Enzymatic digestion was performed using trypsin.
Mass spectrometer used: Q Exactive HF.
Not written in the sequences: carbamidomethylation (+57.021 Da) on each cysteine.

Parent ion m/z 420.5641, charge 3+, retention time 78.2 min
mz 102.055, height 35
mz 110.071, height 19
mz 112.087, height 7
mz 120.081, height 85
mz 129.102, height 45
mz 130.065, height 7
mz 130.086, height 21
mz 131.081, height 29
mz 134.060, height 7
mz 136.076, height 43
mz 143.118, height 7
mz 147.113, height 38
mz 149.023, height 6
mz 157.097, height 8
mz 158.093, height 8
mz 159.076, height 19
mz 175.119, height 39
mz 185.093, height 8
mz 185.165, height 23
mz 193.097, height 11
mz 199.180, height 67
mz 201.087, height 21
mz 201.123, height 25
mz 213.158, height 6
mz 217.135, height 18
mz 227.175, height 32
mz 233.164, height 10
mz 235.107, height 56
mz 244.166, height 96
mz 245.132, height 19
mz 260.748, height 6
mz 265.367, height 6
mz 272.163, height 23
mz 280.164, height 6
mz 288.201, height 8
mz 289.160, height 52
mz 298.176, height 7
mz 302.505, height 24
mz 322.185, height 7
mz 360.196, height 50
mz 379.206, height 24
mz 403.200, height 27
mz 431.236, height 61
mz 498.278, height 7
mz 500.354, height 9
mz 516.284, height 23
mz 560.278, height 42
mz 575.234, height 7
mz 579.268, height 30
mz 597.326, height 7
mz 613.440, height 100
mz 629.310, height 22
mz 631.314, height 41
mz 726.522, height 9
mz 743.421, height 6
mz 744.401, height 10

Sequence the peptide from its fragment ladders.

In neutral form, the 3+ precursor at m/z 420.5641 has a mass of 1258.670 Da.

The y ladder begins at 19.018 (water plus a proton) and is read from the C-terminus:
y1 175.119: +156.101 = R
y ion 289.160: +114.041 = a gap consistent with N, or G + G
y ion 360.196: +71.036 = A
y ion 431.236: +71.040 = A
y ion 560.278: +129.042 = E
y ion 631.314: +71.036 = A
y ion 744.401: +113.087 = L/I
From the end of the y ladder to the whole peptide (MH+): 515.28 = a gap (residues unknown)

The b series is read from the N-terminus and starts from a proton (1.007):
b2 159.076: +158.069 = perhaps A + S, or G + T (order unknown)
b3 272.163: +113.087 = L/I
b4 403.200: +131.037 = M
b5 516.284: +113.084 = L/I

Putting the steps together: [158.069]LMLLAEAA[114.041]R. This is not a full sequence. L stands for leucine or isoleucine, which have the same mass.

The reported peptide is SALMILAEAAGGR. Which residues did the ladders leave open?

The gap of 158.069 is SA, calculated 158.069.
The gap of 114.041 is GG, calculated 114.043.
Calculated mass 1258.670 Da; observed 1258.670 Da.

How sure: 0.99
Peaks accounted for:
175.119  y1 +R
289.160  y3 +GG
360.196  y4 +A
431.236  y5 +A
560.278  y6 +E
631.314  y7 +A
744.401  y8 +L
159.076  b2 +SA
272.163  b3 +L
403.200  b4 +M
516.284  b5 +I
158.093  y1-NH3
498.278  b5-H2O
131.081  a2
244.166  a3
102.055  immonium E
112.087  immonium R-NH3